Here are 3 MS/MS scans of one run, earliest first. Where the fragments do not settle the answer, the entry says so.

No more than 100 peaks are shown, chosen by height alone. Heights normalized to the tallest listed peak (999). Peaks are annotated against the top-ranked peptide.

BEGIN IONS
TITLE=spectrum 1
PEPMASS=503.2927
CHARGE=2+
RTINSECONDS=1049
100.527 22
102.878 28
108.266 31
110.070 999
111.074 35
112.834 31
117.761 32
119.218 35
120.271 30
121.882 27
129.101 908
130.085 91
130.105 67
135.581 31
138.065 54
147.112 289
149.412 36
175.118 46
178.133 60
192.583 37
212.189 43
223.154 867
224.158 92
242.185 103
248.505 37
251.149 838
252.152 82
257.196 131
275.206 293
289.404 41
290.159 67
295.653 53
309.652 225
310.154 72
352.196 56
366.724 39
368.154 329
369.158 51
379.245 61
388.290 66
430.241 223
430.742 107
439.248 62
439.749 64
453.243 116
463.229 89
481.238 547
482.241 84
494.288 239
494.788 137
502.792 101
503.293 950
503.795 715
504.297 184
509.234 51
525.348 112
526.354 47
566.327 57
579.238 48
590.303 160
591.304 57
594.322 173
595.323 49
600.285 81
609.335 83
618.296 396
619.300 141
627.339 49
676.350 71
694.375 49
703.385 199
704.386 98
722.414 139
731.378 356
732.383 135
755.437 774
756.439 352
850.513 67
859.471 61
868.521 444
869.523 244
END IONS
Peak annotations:
- immonium H, 110.070
- immonium H 13C, 111.074
- y(1)-H2O, 129.101
- y(1)-NH3, 130.085
- y(1)-H2O 13C, 130.105
- y(1), 147.112
- a(2), 223.154
- a(2) 13C, 224.158
- internal-LK, 242.185
- b(2), 251.149
- b(2) 13C, 252.152
- y(2)-H2O, 257.196
- y(2), 275.206
- b(5)++, 309.652
- b(5)++ 13C, 310.154
- b(3), 352.196
- internal-TEH, 368.154
- internal-TEH 13C, 369.158
- internal-HLK, 379.245
- y(3), 388.290
- b(7)++, 430.241
- b(7)++ 13C, 430.742
- a(4), 453.243
- b(4)-H2O, 463.229
- b(4), 481.238
- b(4) 13C, 482.241
- precursor-H2O++, 494.288
- precursor-H2O++ 13C, 494.788
- precursor++, 503.293
- precursor++ 13C, 503.795
- precursor++ 13C2, 504.297
- y(4), 525.348
- y(4) 13C, 526.354
- a(5), 590.303
- a(5) 13C, 591.304
- b(5)-H2O, 600.285
- b(5), 618.296
- b(5) 13C, 619.300
- a(6), 703.385
- a(6) 13C, 704.386
- b(6), 731.378
- b(6) 13C, 732.383
- y(6), 755.437
- y(6) 13C, 756.439
- y(7)-H2O, 850.513
- b(7), 859.471
- y(7), 868.521
- y(7) 13C, 869.523
Possible peptides: {"HLTEHLKK": 0.99}
Chemical formula: C45H76N14O12
Mass error: -5.8 ppm
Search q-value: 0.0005
Protein match: Small ribosomal subunit protein uS15 (rpsO, A5FJZ2)
Observed mass: 1004.571 Da

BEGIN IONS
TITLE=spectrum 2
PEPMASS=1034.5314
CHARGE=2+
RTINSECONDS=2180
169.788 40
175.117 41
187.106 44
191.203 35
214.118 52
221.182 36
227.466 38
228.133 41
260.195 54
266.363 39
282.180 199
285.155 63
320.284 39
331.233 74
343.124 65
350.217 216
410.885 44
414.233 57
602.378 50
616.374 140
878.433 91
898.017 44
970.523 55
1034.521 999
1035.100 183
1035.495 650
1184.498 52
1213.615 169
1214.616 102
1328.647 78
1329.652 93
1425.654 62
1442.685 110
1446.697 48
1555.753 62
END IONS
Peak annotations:
- b(2), 187.106
- y(2), 260.195
- b(3)-H2O, 282.180
- y(3), 331.233
- internal-SIVN, 414.233
- y(10), 1213.615
- y(10) 13C, 1214.616
- y(11), 1328.647
- y(11) 13C, 1329.652
- y(12)-NH3, 1425.654
- y(12), 1442.685
- y(13), 1555.753
Possible peptides: {"VSIVNINN[+0.9840]GERFETYAIK": 0.90}
Chemical formula: C92H146N24O30
Mass error: -7.5 ppm
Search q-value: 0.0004
Protein match: Aspartate 1-decarboxylase (panD, A5FLR1)
Observed mass: 2067.048 Da

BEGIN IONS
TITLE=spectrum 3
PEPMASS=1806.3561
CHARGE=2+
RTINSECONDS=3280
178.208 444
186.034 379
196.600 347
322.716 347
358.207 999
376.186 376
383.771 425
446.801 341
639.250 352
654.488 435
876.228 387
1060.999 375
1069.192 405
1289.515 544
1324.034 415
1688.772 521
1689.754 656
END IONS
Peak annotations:
- y(3), 358.207
- b(3), 376.186
- y(14), 1688.772
Possible peptides: {"LDFLTEEEYLNILDTLPQENQYLDDLDPNK via the M+1 peak": 0.40, "LDFLTEEEYLN[+0.9840]ILDTLPQENQYLDDLDPNK": 0.05, "LDFLTEEEYLNILDTLPQEN[+0.9840]QYLDDLDPNK": 0.05}
Deamidation and a 13C precursor both add about 1 Da.
Observed mass: 3610.698 Da (M+1 peak)

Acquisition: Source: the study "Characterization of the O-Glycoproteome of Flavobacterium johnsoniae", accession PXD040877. The sample derives from Flavobacterium johnsoniae UW101. Sample conditions: strain: UW101; material: soluble fraction; extract: SDS-PAGE gel bands, trypsin digest. The protein sample was treated with trypsin for digestion. Mass spectrometer: Orbitrap Fusion Lumos.